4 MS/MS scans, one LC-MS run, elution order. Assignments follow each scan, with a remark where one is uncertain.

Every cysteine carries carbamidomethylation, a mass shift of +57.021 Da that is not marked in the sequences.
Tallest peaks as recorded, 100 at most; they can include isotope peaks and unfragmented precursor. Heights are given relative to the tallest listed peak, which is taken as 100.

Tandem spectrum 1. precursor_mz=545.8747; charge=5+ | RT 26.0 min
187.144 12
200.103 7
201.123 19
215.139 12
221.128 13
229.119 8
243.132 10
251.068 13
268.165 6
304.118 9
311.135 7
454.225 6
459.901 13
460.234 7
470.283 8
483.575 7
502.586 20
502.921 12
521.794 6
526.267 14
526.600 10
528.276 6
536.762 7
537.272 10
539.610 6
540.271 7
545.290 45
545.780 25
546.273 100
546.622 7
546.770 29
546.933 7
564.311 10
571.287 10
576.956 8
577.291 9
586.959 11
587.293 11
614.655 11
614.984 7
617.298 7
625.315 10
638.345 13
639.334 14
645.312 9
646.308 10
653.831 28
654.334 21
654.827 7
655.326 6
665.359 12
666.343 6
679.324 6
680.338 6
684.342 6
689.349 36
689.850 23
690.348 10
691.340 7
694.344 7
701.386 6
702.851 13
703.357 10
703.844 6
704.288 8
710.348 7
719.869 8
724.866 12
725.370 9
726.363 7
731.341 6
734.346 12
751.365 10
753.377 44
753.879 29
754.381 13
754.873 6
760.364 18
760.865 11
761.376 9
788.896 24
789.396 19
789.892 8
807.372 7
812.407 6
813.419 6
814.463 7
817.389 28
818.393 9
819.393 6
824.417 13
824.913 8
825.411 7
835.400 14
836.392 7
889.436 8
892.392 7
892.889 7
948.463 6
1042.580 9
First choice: IPATGMYTIEAAGAAGGHDKFTSSSKR with an M+1 precursor (0.99)
Theoretical neutral mass: 2723.3337 Da
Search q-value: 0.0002
Fragment matches:
200.10: internal AAG
459.90: y13^3
460.23: y13^3 isotope
483.58: y14^3
502.59: y15^3
502.92: y15^3 isotope
526.27: y16^3
526.60: y16^3 isotope
528.28: y9^2
564.31: y5
571.29: b6
625.32: y11^2
645.31: y12-17^2
653.83: y12^2
654.33: y12^2 isotope
665.36: y6
680.34: y13-18^2
689.35: y13^2
689.85: y13^2 isotope
690.35: y13^2 2nd isotope
724.87: y14^2
725.37: y14^2 isotope
734.35: b7
753.38: y15^2
753.88: y15^2 isotope
754.38: y15^2 2nd isotope
788.90: y16^2
789.40: y16^2 isotope
789.89: y16^2 2nd isotope
817.39: b8-18
818.39: b8-18 isotope
819.39: b8-18 2nd isotope
824.42: y17^2
824.91: y17^2 isotope
825.41: y17^2 2nd isotope
835.40: b8
948.46: b20-17^2

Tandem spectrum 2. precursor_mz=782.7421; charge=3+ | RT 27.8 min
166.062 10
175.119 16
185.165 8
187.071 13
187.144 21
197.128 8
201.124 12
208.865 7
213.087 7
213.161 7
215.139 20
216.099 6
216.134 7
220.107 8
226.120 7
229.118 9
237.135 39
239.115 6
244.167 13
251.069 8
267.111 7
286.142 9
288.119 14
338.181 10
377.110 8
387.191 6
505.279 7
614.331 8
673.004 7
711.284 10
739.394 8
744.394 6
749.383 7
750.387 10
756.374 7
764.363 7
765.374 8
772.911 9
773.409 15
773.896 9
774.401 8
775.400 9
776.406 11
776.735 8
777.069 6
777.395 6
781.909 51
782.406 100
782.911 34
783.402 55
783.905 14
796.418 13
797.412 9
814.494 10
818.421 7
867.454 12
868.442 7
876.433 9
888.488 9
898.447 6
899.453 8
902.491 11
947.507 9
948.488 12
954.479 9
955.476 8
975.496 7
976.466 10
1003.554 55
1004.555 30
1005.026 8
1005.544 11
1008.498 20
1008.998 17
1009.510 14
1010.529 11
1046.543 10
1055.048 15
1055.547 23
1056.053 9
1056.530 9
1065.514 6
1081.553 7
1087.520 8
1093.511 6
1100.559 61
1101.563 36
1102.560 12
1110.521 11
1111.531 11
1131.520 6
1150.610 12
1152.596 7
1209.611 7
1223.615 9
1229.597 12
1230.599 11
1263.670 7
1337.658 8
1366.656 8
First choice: VHTIVISTQHEPDITLEEQR with an M+1 precursor (0.99)
Theoretical neutral mass: 2344.2023 Da
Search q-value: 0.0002
Fragment matches:
175.12: y1
237.14: b2
338.18: b3
614.33: b11-18^2
749.38: y19^3
775.40: y6
776.41: p-18^3
776.74: p-18^3 isotope
777.07: p-18^3 2nd isotope
782.41: p^3
888.49: y7
898.45: y15^2
1046.54: y18-17^2
1055.05: y18^2
1055.55: y18^2 isotope
1056.05: y18^2 2nd isotope
1100.56: y9
1101.56: y9 isotope
1102.56: y9 2nd isotope
1229.60: y10
1230.60: y10 isotope
1366.66: y11

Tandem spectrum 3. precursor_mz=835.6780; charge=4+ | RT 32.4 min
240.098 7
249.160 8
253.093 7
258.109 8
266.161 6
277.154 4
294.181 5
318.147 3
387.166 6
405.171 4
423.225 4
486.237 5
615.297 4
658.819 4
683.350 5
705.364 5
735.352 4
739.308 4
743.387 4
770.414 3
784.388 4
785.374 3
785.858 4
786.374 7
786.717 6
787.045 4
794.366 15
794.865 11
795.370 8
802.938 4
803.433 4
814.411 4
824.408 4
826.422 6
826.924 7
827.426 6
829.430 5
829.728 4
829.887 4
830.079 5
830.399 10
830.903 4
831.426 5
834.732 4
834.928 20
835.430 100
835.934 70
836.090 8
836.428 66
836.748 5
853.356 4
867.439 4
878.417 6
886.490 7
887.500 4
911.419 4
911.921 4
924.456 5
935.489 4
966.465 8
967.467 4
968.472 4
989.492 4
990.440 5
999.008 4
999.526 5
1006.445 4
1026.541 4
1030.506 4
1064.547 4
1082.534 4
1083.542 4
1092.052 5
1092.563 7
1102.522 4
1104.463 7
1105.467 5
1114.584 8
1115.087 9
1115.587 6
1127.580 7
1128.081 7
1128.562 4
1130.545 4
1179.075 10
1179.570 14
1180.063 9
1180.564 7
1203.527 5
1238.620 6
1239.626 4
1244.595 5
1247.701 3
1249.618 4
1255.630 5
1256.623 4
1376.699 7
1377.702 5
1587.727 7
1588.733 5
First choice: EQFVLVHKPPEVIYAPSTVVNHNGMSMEGK with an M+2 precursor (0.90)
Theoretical neutral mass: 3336.6635 Da
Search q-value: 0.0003
Fragment matches:
240.10: b2-18
258.11: b2
387.17: b3-18
405.17: b3
423.23: internal PPEV
486.24: b4-18
739.31: y7
785.37: y15-18^2
785.86: y15-17^2
786.37: y22^3
794.37: y15^2
794.87: y15^2 isotope
795.37: y15^2 2nd isotope
829.89: y16^2
853.36: y8
911.42: y17^2
911.92: y17^2 isotope
1064.55: b29^3
1104.46: y10
1105.47: y10 isotope
1130.55: y21^2
1179.08: y22^2
1179.57: y22^2 isotope
1180.06: y22^2 2nd isotope
1180.56: y22^2 3rd isotope
1203.53: y11
1587.73: y15
1588.73: y15 isotope

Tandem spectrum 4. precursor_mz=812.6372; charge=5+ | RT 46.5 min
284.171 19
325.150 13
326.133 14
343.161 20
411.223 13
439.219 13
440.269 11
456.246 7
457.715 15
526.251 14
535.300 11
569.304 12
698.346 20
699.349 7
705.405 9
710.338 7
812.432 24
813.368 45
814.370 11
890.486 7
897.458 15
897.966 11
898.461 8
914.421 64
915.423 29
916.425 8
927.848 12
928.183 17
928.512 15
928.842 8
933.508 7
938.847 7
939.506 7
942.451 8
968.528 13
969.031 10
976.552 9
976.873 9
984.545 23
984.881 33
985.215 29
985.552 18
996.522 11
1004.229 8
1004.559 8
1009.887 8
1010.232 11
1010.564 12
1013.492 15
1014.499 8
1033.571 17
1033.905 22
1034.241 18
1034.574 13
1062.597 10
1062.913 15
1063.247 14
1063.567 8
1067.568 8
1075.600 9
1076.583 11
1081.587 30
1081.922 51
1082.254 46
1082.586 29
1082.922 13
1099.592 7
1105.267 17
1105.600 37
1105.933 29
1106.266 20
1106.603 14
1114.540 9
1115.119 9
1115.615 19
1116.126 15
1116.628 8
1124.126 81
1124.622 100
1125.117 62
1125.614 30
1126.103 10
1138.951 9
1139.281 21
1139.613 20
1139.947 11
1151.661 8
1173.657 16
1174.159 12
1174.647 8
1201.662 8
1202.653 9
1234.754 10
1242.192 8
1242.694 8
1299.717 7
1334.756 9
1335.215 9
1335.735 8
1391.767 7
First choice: QVDLSTTAGSFGILANHVPTLATLRPGLLTVTDEEGVHK with an M+1 precursor (0.70); QVDLSTTAGSFGILAN(deam)HVPTLATLRPGLLTVTDEEGVHK (0.25)
A deamidated peptide is hard to tell from a heavier isotope of the unmodified one.
Fragment matches under the best match:
284.17: y2
325.15: b3-18
326.13: b3-17
343.16: b3
439.22: b4-17
440.27: y4
456.25: b4
457.72: y8^2
526.25: b5-17
569.30: y5
698.35: y6
699.35: y6 isotope
897.46: b18-18^2
897.97: b18-18^2 isotope
898.46: b18-18^2 2nd isotope
914.42: y8
915.42: y8 isotope
916.43: y8 2nd isotope
927.85: y26^3
928.18: y26^3 isotope
928.51: y26^3 2nd isotope
928.84: y26^3 3rd isotope
942.45: b10-18
968.53: y18^2
969.03: y18^2 isotope
984.55: y28^3
984.88: y28^3 isotope
985.22: y28^3 2nd isotope
985.55: y28^3 3rd isotope
996.52: b20-18^2
1013.49: y9
1014.50: y9 isotope
1033.57: y29^3
1033.91: y29^3 isotope
1034.24: y29^3 2nd isotope
1034.57: y29^3 3rd isotope
1062.60: y30^3
1075.60: y20^2
1081.59: y31^3
1081.92: y31^3 isotope
1082.25: y31^3 2nd isotope
1082.59: y31^3 3rd isotope
1105.27: y32^3
1105.60: y32^3 isotope
1105.93: y32^3 2nd isotope
1106.27: y32^3 3rd isotope
1114.54: y10
1115.12: y21-18^2
1115.62: y21-17^2
1116.13: y21-17^2 isotope
1116.63: y21-17^2 2nd isotope
1124.13: y21^2
1124.62: y21^2 isotope
1125.12: y21^2 2nd isotope
1125.61: y21^2 3rd isotope
1138.95: y33^3
1139.28: y33^3 isotope
1139.61: y33^3 2nd isotope
1139.95: y33^3 3rd isotope
1173.66: y22^2
1174.16: y22^2 isotope
1201.66: y35^3
1242.19: y23^2
1242.69: y23^2 isotope

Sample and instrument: Sample: Pocillopora acuta. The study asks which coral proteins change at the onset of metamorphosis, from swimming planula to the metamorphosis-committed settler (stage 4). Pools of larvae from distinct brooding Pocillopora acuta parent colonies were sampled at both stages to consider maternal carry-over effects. Conditions of this sample: material: whole larvae (pool of 10); time: planula larva. Digest: trypsin. Mass spectrometer Q Exactive HF, fragmentation HCD.